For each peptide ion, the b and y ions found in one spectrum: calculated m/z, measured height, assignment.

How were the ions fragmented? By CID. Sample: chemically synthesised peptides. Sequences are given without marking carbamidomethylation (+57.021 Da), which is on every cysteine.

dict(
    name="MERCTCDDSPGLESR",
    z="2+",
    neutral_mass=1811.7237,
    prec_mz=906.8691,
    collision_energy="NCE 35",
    mz_values=np.array([262.1510,373.1956,391.1936,417.1915,504.2776,561.2991,655.2339,658.3519,745.3839,776.8276,860.4108,953.3274,975.4378,1068.3544,1135.4684,1155.3864,1236.5161,1396.5468,1551.5873,1552.6478,1638.6193]),
    intensity_values=np.array([40,10,10,20,10,60,20,120,999,160,350,370,30,879,20,60,30,20,90,70,10]),
    ion=["y2","y7²⁺","y3","b3","y4","y5","b11²⁺","y6","y7","y13²⁺","y8","b7","y9","b8","y10","b9","y11","y12","b13","y13","b14"]
)

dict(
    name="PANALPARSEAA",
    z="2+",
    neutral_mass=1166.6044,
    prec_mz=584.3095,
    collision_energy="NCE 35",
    mz_values=np.array([169.0972,283.1401,351.1825,354.1772,377.1667,396.2298,407.7245,439.7458,443.2431,467.2613,500.2645,504.2671,533.2678,535.7831,539.7856,564.3140,604.3049,635.3511,701.3577,791.4523,814.4418,878.4843,999.5218,1007.5269]),
    intensity_values=np.array([10,40,20,180,10,80,20,120,529,300,40,160,80,30,699,30,40,20,999,30,120,20,80,60]),
    ion=["b2","b3","y7²⁺","b4","y4","b8²⁺","y8²⁺","b9²⁺","y9²⁺","b5","y10²⁺","b10²⁺","y5","y11²⁺","b11²⁺","b6","y6","b7","y7","b8","y8","b9","y10","b10"]
)

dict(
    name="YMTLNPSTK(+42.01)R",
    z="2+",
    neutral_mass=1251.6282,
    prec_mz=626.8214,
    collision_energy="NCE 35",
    mz_values=np.array([295.1111,315.6821,345.2245,372.7036,396.1588,429.2456,446.2722,479.7694,509.2428,533.3042,545.2897,630.3569,720.3385,744.3999,807.3705,857.4839,908.4182,958.5316,1078.5238]),
    intensity_values=np.array([180,10,80,50,240,30,80,270,150,100,40,70,40,999,20,270,20,609,40]),
    ion=["b2","y5²⁺","y2","y6²⁺","b3","y7²⁺","y3","y8²⁺","b4","y4","y9²⁺","y5","b6","y6","b7","y7","b8","y8","b9"]
)

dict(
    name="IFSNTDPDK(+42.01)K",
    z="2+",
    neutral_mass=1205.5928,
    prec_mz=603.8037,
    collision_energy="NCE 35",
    mz_values=np.array([261.1598,317.2183,348.1918,373.1900,430.2114,432.2453,462.2347,473.7274,529.2980,530.7509,547.2617,563.2824,644.3250,678.3093,745.3727,859.4156,890.3890,946.4476,1060.4945,1093.5160]),
    intensity_values=np.array([220,190,50,10,10,30,30,80,589,90,140,60,200,290,140,160,120,999,80,40]),
    ion=["b2","y2","b3","y6²⁺","y7²⁺","y3","b4","y8²⁺","y4","b9²⁺","y9²⁺","b5","y5","b6","y6","y7","b8","y8","b9","y9"]
)

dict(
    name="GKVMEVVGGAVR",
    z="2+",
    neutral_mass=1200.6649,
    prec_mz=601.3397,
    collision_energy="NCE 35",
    mz_values=np.array([175.1190,186.1237,274.1874,285.1921,345.2245,402.2459,416.2326,459.2674,508.7815,514.2839,545.2752,558.3358,572.8290,644.3436,657.4042,743.4120,786.4468,800.4335,857.4550,917.4873,928.4921,1016.5557,1027.5604]),
    intensity_values=np.array([20,120,30,170,30,200,170,739,20,10,200,659,60,300,549,420,629,140,30,999,40,689,100]),
    ion=["y1","b2","y2","b3","y3","y4","b4","y5","y10²⁺","b11²⁺","b5","y6","y11²⁺","b6","y7","b7","y8","b8","b9","y9","b10","y10","b11"]
)